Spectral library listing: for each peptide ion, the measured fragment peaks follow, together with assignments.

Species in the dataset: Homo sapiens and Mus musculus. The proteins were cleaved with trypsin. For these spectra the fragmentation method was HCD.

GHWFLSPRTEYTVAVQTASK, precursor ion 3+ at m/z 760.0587
[195.088, 100%] = b2
[1042.550, 68%] = y18 2+
[246.127, 62%]
[129.102, 48%] = y1-H2O
[949.510, 40%] = y17 2+
[1001.489, 39%]
[1038.494, 37%]
[1037.488, 36%]
[886.931, 30%]
[1000.985, 26%]
[381.168, 26%] = b3
[748.382, 25%]
[234.145, 22%] = y2
[167.093, 22%] = a2
[819.426, 22%] = y15 2+
[1039.476, 21%]
[1036.487, 20%]
[886.431, 20%]
[875.963, 19%] = y16 2+
[758.369, 19%]
[178.061, 18%]
[843.425, 18%]
[110.071, 17%] = immonium H
[274.123, 16%]
[147.113, 16%] = y1
[811.418, 14%]
[136.076, 13%] = immonium Y
[757.869, 13%]
[248.125, 12%]
[1000.488, 12%]
[842.923, 12%]
[742.355, 12%]
[823.404, 12%] = b14 2+
[120.081, 11%] = immonium F
[950.967, 10%]
[133.043, 10%]
[810.415, 10%] = y15-H2O 2+
[757.378, 10%]
[305.183, 10%] = y3
[885.930, 9%]
[375.169, 9%]
[130.086, 8%] = y1-NH3
[741.052, 8%] = y19 3+
[787.885, 8%] = b13 2+
[775.912, 8%] = y14 2+
[1166.584, 8%]
[940.479, 8%]
[941.953, 8%]
[230.114, 8%] = internal QT
[738.357, 7%] = b12 2+
[1165.572, 7%]
[1444.692, 7%]
[751.369, 7%]
[741.375, 7%]
[731.371, 7%]
[992.491, 6%]
[1034.035, 6%] = y18-NH3 2+
[812.406, 6%]
[155.118, 6%]
[1550.800, 6%] = y14
[704.400, 6%] = y7
[183.113, 6%]
[749.069, 6%]
[1017.553, 6%]
Estimated confidence: 99%

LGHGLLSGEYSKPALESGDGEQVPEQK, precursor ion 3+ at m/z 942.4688
[501.268, 100%] = y4
[129.103, 45%] = y1-H2O
[1259.620, 32%] = y24 2+
[1027.514, 31%] = b10
[1583.757, 29%] = y15
[1114.031, 29%]
[1173.549, 26%] = y11
[792.378, 24%] = y15 2+
[478.276, 23%] = b5
[110.071, 23%] = immonium H
[886.105, 23%]
[308.172, 23%] = b3
[914.456, 23%] = y8
[1175.062, 20%]
[1086.510, 19%] = y10
[1242.636, 19%] = b12
[1174.577, 19%] = y22 2+
[1154.059, 18%] = b23-H2O 2+
[591.362, 18%] = b6
[365.194, 17%] = b4
[275.171, 17%] = y2
[1113.553, 16%] = b22 2+
[936.456, 16%] = p-H2O 3+
[1584.728, 16%]
[2096.238, 15%]
[925.434, 15%]
[434.938, 15%]
[1302.592, 14%] = y12
[900.435, 14%]
[216.134, 13%] = internal SK
[135.021, 13%]
[559.924, 13%]
[864.446, 13%] = b9
[419.113, 13%]
[972.174, 12%]
[933.487, 12%]
[208.319, 12%]
[282.186, 12%]
[114.704, 12%]
[355.162, 11%] = internal PEQ
[146.082, 11%]
[323.234, 11%]
[404.228, 10%]
[152.241, 10%]
Estimated confidence: 99%

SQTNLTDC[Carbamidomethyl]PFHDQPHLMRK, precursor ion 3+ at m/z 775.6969
[216.098, 100%] = b2
[891.414, 77%] = y14 2+
[1055.506, 74%] = y17 2+
[783.374, 62%] = y12 2+
[129.102, 62%] = y1-H2O
[1004.977, 46%] = y16 2+
[947.952, 41%] = y15 2+
[840.896, 36%] = y13 2+
[703.361, 34%] = y11 2+
[758.347, 31%]
[781.440, 27%] = y6
[770.034, 23%] = p-NH3 3+
[181.060, 22%]
[1024.513, 21%]
[909.503, 20%] = y7
[335.150, 19%]
[766.358, 18%]
[841.386, 18%]
[110.071, 17%] = immonium H
[996.464, 17%] = y16-NH3 2+
[741.340, 16%]
[199.070, 16%] = b2-NH3
[147.113, 15%] = y1
[764.362, 15%]
[1405.712, 14%] = y11
[1161.585, 14%] = y9
[757.359, 14%]
[536.273, 13%]
[1046.499, 12%] = y17-H2O 2+
[317.146, 11%] = b3
[827.363, 11%]
[827.875, 10%]
[991.953, 10%]
[769.023, 9%]
[764.023, 9%]
[581.305, 9%] = y9 2+
[784.367, 9%]
[941.423, 9%]
[761.367, 9%]
[414.159, 9%] = b4-NH3
[874.432, 9%]
[1052.481, 8%]
[730.337, 8%]
[175.119, 8%]
[288.202, 8%]
[749.361, 8%]
[258.144, 8%]
[741.005, 8%]
[581.797, 8%]
[747.377, 8%]
[677.313, 8%]
[537.269, 8%]
[658.969, 7%]
[545.227, 7%]
[446.740, 7%] = y7-NH3 2+
[719.328, 7%]
[559.292, 7%]
[561.771, 7%]
[130.085, 7%] = y1-NH3
[391.853, 7%]
[300.118, 7%] = b3-NH3
[230.119, 7%]
[639.818, 6%]
[134.583, 6%]
Estimated confidence: 99%

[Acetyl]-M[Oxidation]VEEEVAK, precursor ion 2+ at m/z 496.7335
[261.126, 100%] = a2
[704.345, 67%] = y6
[262.139, 27%]
[176.037, 20%]
[686.336, 19%] = y6-H2O
[148.042, 16%]
[575.303, 16%] = y5
[446.261, 14%] = y4
[244.100, 14%]
[147.113, 13%] = y1
[330.129, 12%]
[129.102, 10%] = y1-H2O
[817.432, 9%]
[375.224, 9%]
[289.122, 8%] = b2
[201.123, 6%] = y2-NH3
[615.344, 5%]
[130.086, 5%] = y1-NH3
[557.292, 5%] = y5-H2O
[138.091, 5%]
[312.118, 5%]
[110.071, 5%]
[216.105, 5%]
[259.091, 4%] = internal EE
[272.095, 4%]
[276.167, 4%]
[157.097, 4%]
[243.112, 4%]
[372.224, 3%]
[226.089, 3%]
[140.107, 3%]
[844.420, 3%]
[397.208, 3%]
[443.213, 3%]
[226.118, 3%]
[729.381, 3%]
[175.119, 3%]
[668.323, 3%]
[130.032, 3%]
[244.129, 3%]
[233.131, 3%]
[185.091, 2%]
[651.288, 2%]
[401.136, 2%]
[405.207, 2%]
[474.225, 2%]
[157.132, 2%]
[300.155, 2%] = internal EVA
[183.149, 2%]
[244.166, 2%]
[763.381, 2%]
[201.087, 2%]
[241.080, 2%] = internal EE-H2O
[530.179, 2%]
[425.202, 2%]
[782.415, 2%]
[418.163, 2%] = b3
[415.218, 2%]
[229.118, 2%] = internal VE
[558.239, 2%]
[231.098, 1%] = internal EE-CO
[169.133, 1%]
[650.779, 1%]
[491.239, 1%]
Estimated confidence: 98%

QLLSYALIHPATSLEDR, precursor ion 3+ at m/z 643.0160
[136.075, 100%] = immonium Y
[888.443, 95%] = y8
[775.850, 82%]
[110.071, 75%] = immonium H
[120.081, 62%]
[1040.432, 61%]
[247.107, 49%]
[969.392, 42%]
[1177.488, 35%]
[192.102, 33%]
[707.312, 32%]
[237.123, 32%]
[838.353, 31%]
[1025.497, 31%] = y9
[214.154, 28%] = a2
[129.102, 28%]
[265.117, 28%]
[175.119, 27%] = y1
[832.394, 26%]
[786.904, 25%] = y14 2+
[147.113, 25%]
[197.128, 24%]
[513.250, 22%] = y9 2+
[661.858, 21%] = y12 2+
[856.438, 20%]
[843.449, 18%] = y15 2+
[217.081, 18%]
[670.780, 17%]
[1340.547, 16%]
[444.725, 16%] = y8 2+
[189.087, 15%]
[211.144, 15%]
[589.251, 15%]
[913.482, 15%]
[582.302, 15%]
[884.521, 15%] = b8-H2O
[771.434, 15%] = b7-H2O
[226.119, 14%]
[130.086, 14%]
[242.150, 14%] = b2
[187.145, 14%]
[743.388, 14%] = y13 2+
[637.011, 13%] = p-H2O 3+
[713.343, 13%]
[129.066, 13%]
[199.181, 13%]
[183.149, 13%]
[650.293, 12%]
[709.386, 12%]
[230.081, 12%]
[201.124, 12%]
[374.209, 12%]
[332.110, 12%]
[783.400, 11%]
[727.314, 10%]
[171.076, 10%]
[689.354, 10%]
[575.366, 10%]
[791.390, 10%] = y7
[511.272, 10%]
[855.429, 10%]
[223.108, 9%]
[843.939, 9%]
[115.087, 9%]
Estimated confidence: 99%

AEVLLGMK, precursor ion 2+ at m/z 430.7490
[120.081, 100%]
[199.180, 33%]
[173.092, 26%] = a2
[514.372, 24%]
[171.076, 24%]
[643.414, 23%]
[175.119, 22%]
[147.113, 22%] = y1
[416.213, 20%]
[129.102, 19%] = y1-H2O
[201.087, 19%] = b2
[401.287, 19%]
[660.412, 19%] = y6
[136.076, 18%]
[249.124, 18%]
[189.087, 16%]
[391.192, 15%]
[561.341, 13%] = y5
[785.358, 13%]
[789.432, 12%]
[130.086, 11%] = y1-NH3
[626.362, 11%]
[784.357, 10%]
[448.259, 10%] = y4
[288.202, 10%]
[504.277, 10%]
[590.311, 9%]
[227.175, 9%]
[300.119, 9%]
[217.082, 8%]
[335.177, 8%] = y3
[155.081, 8%]
[277.117, 7%]
[110.071, 7%]
[233.165, 7%]
[183.113, 7%]
[598.367, 6%]
[761.421, 6%]
[656.298, 6%]
[754.446, 5%]
[422.170, 5%]
[772.451, 5%]
[625.400, 5%]
[213.160, 5%]
[559.233, 5%]
[260.198, 4%]
[888.385, 4%]
[143.082, 4%]
[270.109, 4%]
[319.162, 4%]
[241.086, 4%]
[334.139, 4%]
[381.217, 4%]
[532.795, 4%]
[300.157, 4%] = b3
[183.149, 4%]
[185.165, 4%]
[726.454, 4%]
[197.130, 3%]
[896.387, 3%]
[470.335, 3%]
[211.144, 3%]
[271.176, 3%]
[155.118, 3%]
Estimated confidence: 99%